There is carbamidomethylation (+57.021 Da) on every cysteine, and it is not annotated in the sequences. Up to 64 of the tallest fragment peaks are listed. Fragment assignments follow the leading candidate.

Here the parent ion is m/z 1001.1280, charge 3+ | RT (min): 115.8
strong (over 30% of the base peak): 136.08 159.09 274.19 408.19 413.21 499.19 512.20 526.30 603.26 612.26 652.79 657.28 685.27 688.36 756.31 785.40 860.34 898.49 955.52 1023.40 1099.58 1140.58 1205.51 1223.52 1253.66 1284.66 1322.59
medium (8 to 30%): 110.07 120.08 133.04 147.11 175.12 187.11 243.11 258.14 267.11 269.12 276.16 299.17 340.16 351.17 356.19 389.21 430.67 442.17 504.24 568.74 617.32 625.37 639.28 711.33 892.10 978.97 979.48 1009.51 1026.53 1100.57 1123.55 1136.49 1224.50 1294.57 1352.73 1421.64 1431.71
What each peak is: 274.19 y2, 898.49 y8, 685.27 b6, 756.31 b7, 159.09 imm(W), 1284.66 y13, 955.52 y9, 688.36 y6, 1099.58 y11, 657.28 a6, 499.19 b5, 340.16 APGN internal, 1431.71 y14, 269.12 PGN internal, 243.11 GNA internal, 120.08 imm(F), 617.32 y5, 175.12 y1, 978.97 y19++, 1123.55 y22++, 504.24 y4, 442.17 b4, 389.21 y3, 133.04 imm(C(cam))
Proposed peptide: [Gln->pyro-Glu]-QLGCGWAMSAPGNAWFGQGSGPIALDDVR
Probability: 0.99
Close rivals: none in contention
Modifications: cyclisation to pyroglutamate on the N-terminus
Precursor error: -0.8 ppm
Explained intensity: 34%
Cleavages seen: 16 of 28
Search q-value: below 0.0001
Source protein: Scavenger receptor cysteine-rich domain-containing protein DMBT1 (DMBT1, Q9UGM3)
Order not shown by the fragments: Q1-C4, M8-A10, P11-W15, G17-Q18, G19-S20, P22-I23

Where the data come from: The study's record names Mycobacterium tuberculosis and Homo sapiens. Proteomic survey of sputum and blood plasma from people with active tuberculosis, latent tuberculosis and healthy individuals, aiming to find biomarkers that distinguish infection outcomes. Sample details: extract: FASP tryptic digest. Proteins were subjected to digestion with trypsin. The instrument in this experiment was Q Exactive; ions were fragmented by HCD.